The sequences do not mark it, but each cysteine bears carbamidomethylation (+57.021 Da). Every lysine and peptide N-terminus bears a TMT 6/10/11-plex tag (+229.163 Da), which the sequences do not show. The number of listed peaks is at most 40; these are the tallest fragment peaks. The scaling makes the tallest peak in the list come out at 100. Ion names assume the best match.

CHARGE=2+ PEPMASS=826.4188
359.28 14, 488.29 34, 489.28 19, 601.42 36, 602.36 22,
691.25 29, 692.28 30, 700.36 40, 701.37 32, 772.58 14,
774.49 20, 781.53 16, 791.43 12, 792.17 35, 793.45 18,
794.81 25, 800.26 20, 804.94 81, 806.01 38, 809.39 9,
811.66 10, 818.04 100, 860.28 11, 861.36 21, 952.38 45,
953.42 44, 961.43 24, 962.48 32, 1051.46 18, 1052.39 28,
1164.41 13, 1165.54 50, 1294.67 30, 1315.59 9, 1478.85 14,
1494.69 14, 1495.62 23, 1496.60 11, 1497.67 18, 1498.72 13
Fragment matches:
952.38,y7
700.36,b4
601.42,b3
792.17,y6
488.29,b2
691.25,y5
961.43,b6
774.49,y6-H2O
1051.46,y8
359.28,b1
1164.41,y9
860.28,b5
Top hit: EELVCTPQQYR [99%]
Modifications: only the fixed ones
Theoretical neutral mass: 1650.8238 Da
Error: -0.5 ppm
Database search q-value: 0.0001
Neutral mass: 1650.823 Da
Stretches of unproven order: P7-R11

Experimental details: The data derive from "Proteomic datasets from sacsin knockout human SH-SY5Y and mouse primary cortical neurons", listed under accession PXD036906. organism=Mus musculus. Digestion: trypsin. Fragmentation by CID. Low-resolution MS/MS; allow 0.5 m/z on fragment masses.